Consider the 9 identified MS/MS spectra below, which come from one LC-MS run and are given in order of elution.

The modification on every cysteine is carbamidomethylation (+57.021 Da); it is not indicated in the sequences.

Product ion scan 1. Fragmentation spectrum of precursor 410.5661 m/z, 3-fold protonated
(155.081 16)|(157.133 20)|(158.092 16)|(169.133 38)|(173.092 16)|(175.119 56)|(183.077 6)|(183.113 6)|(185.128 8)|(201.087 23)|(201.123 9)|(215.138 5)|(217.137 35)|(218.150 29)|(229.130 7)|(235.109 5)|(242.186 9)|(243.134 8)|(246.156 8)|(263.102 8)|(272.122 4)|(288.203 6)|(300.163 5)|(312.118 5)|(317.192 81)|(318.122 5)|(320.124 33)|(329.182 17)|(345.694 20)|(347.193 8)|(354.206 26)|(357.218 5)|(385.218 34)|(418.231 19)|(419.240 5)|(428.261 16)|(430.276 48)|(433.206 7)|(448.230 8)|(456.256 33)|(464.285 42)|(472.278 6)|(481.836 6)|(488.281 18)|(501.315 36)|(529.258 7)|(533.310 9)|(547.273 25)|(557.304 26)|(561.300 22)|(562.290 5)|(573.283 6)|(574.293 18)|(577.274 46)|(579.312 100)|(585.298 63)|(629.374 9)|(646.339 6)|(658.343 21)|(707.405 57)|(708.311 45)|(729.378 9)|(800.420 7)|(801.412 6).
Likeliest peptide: KTELEGAALAAR (0.99)
Peak identities:
mz,ion
158.092,y1-NH3
175.119,y1
229.130,y2-NH3
246.156,y2
300.163,y3-NH3
317.192,y3
430.276,y4
472.278,b4
501.315,y5
629.374,y7
658.343,b6
729.378,b7
800.420,b8
Probably mixed in: RVEAEVEAEAK (3+), giving y2 218.150, y3 347.193, b3 385.218, y4 418.231, b4 456.256, y5 547.273, b5 585.298, y6 646.339

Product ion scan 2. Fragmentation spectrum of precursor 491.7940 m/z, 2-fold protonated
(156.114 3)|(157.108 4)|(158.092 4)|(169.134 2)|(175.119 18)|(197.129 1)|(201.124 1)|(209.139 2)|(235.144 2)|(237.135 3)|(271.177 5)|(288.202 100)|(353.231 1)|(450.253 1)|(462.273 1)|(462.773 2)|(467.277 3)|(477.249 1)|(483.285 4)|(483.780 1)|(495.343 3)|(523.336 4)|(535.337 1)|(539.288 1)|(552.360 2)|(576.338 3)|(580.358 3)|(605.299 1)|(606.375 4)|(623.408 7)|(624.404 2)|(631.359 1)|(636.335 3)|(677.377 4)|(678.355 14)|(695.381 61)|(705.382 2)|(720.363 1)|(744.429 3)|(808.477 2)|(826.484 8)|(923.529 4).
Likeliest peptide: RPVNLDLR (0.95)
Peak identities:
mz,ion
157.108,y1-H2O
158.092,y1-NH3
169.134,int PV-CO
175.119,y1
197.129,int PV
237.135,b2-NH3
271.177,y2-NH3
288.202,y2
353.231,b3
450.253,b4-NH3
467.277,b4
483.285,precursor-NH3^2+
552.360,a5
580.358,b5
677.377,b6-H2O
678.355,b6-NH3
695.381,b6
808.477,b7
826.484,y7

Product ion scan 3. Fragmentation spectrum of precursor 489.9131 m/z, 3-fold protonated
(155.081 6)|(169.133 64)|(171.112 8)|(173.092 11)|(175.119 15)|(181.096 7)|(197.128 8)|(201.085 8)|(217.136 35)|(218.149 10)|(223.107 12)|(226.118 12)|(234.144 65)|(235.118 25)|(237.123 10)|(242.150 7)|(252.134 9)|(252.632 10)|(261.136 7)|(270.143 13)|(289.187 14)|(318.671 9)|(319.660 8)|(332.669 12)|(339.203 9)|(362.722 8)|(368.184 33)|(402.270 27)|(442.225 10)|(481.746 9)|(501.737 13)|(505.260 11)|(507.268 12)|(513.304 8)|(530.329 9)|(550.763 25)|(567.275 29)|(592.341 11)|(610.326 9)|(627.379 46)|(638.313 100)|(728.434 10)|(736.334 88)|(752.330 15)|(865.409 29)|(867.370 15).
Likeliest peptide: VPTAPHLSCVGDSK (0.90)
Peak identities:
mz,ion
169.133,a2
197.128,b2
234.144,y2
252.134,int PTA-H2O
270.143,int PTA
501.737,y9^2+
505.260,y5
752.330,y7
865.409,y8

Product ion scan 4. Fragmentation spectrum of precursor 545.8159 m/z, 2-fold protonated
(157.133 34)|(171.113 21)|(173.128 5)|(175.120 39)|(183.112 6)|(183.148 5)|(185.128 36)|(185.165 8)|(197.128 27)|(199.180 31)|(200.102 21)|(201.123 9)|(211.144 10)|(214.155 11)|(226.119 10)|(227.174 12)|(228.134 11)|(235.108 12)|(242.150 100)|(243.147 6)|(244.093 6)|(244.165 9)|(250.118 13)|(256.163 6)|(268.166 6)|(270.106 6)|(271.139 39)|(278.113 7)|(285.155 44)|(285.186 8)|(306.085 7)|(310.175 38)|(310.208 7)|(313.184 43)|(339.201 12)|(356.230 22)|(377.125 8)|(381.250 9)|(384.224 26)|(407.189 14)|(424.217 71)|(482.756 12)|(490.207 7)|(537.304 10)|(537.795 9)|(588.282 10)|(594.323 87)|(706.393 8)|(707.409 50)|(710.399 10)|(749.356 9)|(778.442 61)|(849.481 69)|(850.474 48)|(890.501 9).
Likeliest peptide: GAIAALGINYK (0.99)
Peak identities:
mz,ion
157.133,int AI-CO
171.113,int LG
185.128,int AI
214.155,a3
228.134,int IN
242.150,b3
250.118,int NY-CO
256.163,int AIA
278.113,int NY
285.155,int GIN
310.175,y2
313.184,b4
356.230,a5
384.224,b5
407.189,y3-NH3
424.217,y3
537.304,y4
594.323,y5
707.409,y6
778.442,y7
849.481,y8

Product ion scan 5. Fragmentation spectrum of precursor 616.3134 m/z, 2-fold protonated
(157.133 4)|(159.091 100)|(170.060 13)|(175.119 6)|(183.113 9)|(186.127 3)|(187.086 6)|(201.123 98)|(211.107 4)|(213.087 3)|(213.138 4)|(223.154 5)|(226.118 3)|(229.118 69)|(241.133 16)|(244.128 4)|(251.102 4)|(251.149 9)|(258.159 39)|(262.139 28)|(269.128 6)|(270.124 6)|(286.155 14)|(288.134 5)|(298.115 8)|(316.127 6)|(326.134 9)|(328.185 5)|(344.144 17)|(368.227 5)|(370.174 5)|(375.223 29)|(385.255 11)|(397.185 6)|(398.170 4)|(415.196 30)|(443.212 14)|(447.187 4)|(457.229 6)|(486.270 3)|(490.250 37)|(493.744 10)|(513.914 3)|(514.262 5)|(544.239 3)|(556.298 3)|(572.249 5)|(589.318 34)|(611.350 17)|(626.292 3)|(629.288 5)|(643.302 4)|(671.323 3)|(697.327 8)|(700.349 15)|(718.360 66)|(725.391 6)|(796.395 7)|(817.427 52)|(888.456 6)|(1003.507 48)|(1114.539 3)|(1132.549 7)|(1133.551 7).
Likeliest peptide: VEWVEVDLDK (0.99)
Peak identities:
mz,ion
159.091,imm(W)
201.123,a2
211.107,b2-H2O
229.118,b2
244.128,y2-H2O
262.139,y2
286.155,y5-H2O^2+
288.134,int EW-CO
298.115,int EW-H2O
316.127,int EW
326.134,int EVD-H2O
328.185,int VEV
344.144,int EVD
375.223,y3
397.185,b3-H2O
415.196,b3
443.212,int VEVD
457.229,int EVDL
486.270,a4
490.250,y4
493.744,y8-NH3^2+
514.262,b4
544.239,int EWVE
589.318,y5
643.302,b5
700.349,y6-H2O
718.360,y6
817.427,y7
1003.507,y8
1114.539,y9-H2O
1132.549,y9
1133.551,y9 isotope
Probably mixed in: HLPDYAVYYNPEPLR (3+), giving y1 175.119, b2 251.149, y3 385.255, y5 611.350, b5 626.292, b6 697.327, y6 725.391, b7 796.395, y7 888.456

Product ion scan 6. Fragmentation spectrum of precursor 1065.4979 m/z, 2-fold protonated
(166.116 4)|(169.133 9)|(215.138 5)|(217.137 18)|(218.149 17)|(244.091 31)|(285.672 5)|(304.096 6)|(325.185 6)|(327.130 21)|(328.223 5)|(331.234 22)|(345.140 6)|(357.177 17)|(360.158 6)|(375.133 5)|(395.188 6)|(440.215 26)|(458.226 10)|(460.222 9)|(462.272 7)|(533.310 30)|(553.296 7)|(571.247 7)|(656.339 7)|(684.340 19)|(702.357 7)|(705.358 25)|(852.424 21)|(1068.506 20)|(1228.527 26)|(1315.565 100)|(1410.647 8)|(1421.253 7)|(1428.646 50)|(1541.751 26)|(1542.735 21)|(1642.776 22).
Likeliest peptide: LMDGATLLSCSEFGDAMIAK (0.99)
Peak identities:
mz,ion
215.138,int TL
217.137,a2
218.149,y2
244.091,int DGA
304.096,int MDG
328.223,int TLL
331.234,y3
345.140,int DGAT
360.158,b3
375.133,int MDGA
462.272,y4
533.310,y5
571.247,b6-H2O
684.340,b7-H2O
705.358,y7
852.424,y8
1068.506,y10
1228.527,y11
1315.565,y12
1410.647,y13-H2O
1428.646,y13
1642.776,y15

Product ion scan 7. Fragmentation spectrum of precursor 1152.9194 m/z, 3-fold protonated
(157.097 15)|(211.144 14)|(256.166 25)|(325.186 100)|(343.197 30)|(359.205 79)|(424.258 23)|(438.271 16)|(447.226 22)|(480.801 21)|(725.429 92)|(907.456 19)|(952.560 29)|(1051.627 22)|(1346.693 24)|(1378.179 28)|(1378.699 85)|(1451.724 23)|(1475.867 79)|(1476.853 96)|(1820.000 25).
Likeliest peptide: GVVSVIM(+15.99)PVEDM(+15.99)PHDANGTPVDIVLNPLGVPSR (0.90)
Peak identities:
mz,ion
157.097,b2
211.144,int PL
256.166,b3
325.186,b4-H2O
343.197,b4
359.205,y3
424.258,b5-H2O
438.271,int LNPL
447.226,int SVIM(+15.99)
725.429,y7
952.560,y9
1051.627,y10
1378.179,y26^2+
1451.724,y27^2+
1475.867,y14

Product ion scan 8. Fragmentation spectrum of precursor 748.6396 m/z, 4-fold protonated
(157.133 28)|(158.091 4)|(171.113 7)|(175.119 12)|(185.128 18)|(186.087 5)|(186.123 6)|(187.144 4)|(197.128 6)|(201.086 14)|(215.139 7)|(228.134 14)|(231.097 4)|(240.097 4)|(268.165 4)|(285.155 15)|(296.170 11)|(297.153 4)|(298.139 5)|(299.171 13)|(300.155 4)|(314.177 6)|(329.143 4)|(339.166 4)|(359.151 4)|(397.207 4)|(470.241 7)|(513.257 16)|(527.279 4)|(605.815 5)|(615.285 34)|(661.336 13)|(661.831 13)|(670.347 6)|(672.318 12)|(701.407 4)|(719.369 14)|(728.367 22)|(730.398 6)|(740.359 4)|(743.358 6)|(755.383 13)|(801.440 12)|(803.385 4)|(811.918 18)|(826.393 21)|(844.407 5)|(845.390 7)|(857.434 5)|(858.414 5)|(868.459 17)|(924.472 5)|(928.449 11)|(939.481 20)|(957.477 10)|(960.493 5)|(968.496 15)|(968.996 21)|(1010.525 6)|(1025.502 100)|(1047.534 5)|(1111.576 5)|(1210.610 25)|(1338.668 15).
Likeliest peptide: ALTEQEATIVAELNAVQGKPAEIGGYYR (0.99)
Peak identities:
mz,ion
157.133,a2
158.091,y1-NH3
171.113,int VA
175.119,y1
185.128,b2
186.087,int NA
186.123,int GK
187.144,int LT-CO
197.128,int LT-H2O
201.086,int EA
215.139,int LT
228.134,int LN
231.097,int TE
268.165,b3-H2O
285.155,int NAV
298.139,int PAE
299.171,int LNA
300.155,int VAE
329.143,int QEA
397.207,b4-H2O
513.257,y9^2+
605.815,y11^2+
615.285,y5
661.336,y12-NH3^2+
672.318,b6
719.369,y13^2+
728.367,y6
743.358,b7
811.918,y15^2+
826.393,b8-H2O
844.407,b8
868.459,y16^2+
924.472,y17-NH3^2+
928.449,y8
939.481,b9-H2O
957.477,b9
968.496,y18^2+
968.996,y18^2+ isotope
1025.502,y9
1210.610,y11
1338.668,y12

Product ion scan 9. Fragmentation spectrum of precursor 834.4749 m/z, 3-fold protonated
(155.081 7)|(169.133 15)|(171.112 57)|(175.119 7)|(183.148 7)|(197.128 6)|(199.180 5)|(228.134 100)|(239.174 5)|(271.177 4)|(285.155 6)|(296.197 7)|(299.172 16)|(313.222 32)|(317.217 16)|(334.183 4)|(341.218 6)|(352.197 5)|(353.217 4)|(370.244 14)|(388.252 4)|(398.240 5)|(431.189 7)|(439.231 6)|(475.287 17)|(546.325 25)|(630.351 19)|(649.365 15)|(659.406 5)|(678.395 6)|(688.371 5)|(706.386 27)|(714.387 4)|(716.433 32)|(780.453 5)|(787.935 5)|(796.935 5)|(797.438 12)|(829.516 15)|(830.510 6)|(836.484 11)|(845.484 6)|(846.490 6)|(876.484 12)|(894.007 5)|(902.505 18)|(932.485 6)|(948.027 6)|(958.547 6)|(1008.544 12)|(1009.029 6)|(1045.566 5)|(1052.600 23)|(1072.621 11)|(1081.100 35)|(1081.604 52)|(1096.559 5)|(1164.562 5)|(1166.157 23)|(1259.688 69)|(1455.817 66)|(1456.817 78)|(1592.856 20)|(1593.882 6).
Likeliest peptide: AVGLGPLSTLHPVPGFELGIASAGIK (0.99)
Peak identities:
mz,ion
155.081,int GP
169.133,int PV-CO
171.112,b2
197.128,int PV
228.134,b3
313.222,a4
317.217,y3
341.218,b4
352.197,int TLH
370.244,y4-H2O
388.252,y4
398.240,b5
431.189,int PGFE
439.231,int STLH
475.287,y5
546.325,y6
630.351,y13^2+
649.365,int PLSTLH
659.406,y7
716.433,y8
787.935,y16-H2O^2+
796.935,y16^2+
829.516,y9
958.547,y10
1052.600,y21^2+
1081.100,y22^2+
1081.604,y22^2+ isotope
1166.157,y24^2+
1259.688,y13
1455.817,y15
1456.817,y15 isotope
1592.856,y16

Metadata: Taxon: Pseudomonas aeruginosa PAO1. Proteomic study of how zinc availability affects Pseudomonas aeruginosa, comparing cultures grown in M9 minimal medium with or without 14.2 µM added Zn2+. Strain MPAO1 and a cntM knockout unable to make the zinc-complexing metabolite pseudopaline were used, with biological triplicates analysed by both DDA and DIA. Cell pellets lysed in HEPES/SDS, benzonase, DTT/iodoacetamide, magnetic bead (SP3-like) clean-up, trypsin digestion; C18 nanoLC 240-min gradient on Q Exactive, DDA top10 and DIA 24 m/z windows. Recorded for this sample: material: cells; medium: M9 minimal medium; time: 16 h (mid-log phase). Proteins were cut into peptides with trypsin. Measurements were performed with Q Exactive as the instrument.